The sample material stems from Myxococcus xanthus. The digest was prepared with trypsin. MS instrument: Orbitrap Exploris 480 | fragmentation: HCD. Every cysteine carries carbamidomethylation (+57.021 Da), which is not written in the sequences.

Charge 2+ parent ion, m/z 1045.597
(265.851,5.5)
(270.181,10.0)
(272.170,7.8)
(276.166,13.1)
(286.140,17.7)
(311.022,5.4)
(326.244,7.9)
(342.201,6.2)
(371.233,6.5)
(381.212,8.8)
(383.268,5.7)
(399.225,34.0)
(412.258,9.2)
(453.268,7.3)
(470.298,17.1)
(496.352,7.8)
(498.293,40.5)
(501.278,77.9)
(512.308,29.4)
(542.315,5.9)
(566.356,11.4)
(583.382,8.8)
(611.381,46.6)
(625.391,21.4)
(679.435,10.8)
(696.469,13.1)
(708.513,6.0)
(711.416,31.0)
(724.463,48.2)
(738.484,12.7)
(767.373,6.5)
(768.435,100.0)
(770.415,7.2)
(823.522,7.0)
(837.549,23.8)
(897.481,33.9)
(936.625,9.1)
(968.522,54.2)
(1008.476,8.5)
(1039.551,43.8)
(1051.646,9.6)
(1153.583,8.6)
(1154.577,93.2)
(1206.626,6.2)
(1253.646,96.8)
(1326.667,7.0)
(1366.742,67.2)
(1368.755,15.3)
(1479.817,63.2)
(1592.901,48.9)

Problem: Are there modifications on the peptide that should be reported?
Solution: Negative.

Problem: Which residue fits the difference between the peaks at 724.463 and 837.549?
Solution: A difference of 113.086 is observed; it matches leucine or isoleucine (L/I), residue mass 113.084.

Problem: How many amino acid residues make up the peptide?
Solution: The peptide is 20 residues long.

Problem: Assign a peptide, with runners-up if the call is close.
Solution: LVEGVILLVDAAEGPLPQTR
Certainty: almost certain, 99%
Not ruled out: nothing close

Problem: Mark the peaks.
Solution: 270.181 is int. GVI, 276.166 is y2, 286.140 is int. VEG, 326.244 is int. VIL, 342.201 is b3, 381.212 is b4-H2O, 383.268 is int. GVIL, 399.225 is b4, 470.298 is a5, 498.293 is b5, 501.278 is y4, 583.382 is a6, 611.381 is b6, 696.469 is a7, 711.416 is y6, 724.463 is b7, 768.435 is y7, 837.549 is b8, 897.481 is y8, 936.625 is b9, 968.522 is y9, 1039.551 is y10, 1051.646 is b10, 1154.577 is y11, 1253.646 is y12, 1366.742 is y13, 1479.817 is y14, 1592.901 is y15

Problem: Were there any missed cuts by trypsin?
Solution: No missed cleavages.

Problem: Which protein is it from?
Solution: Large ribosomal subunit assembly factor BipA (bipA, A0AAE6G0B8), residues 93 to 112 (other genes whose proteins hold it: 1).

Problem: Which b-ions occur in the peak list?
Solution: b3, b4, b5, b6, b7, b8, b9 and b10.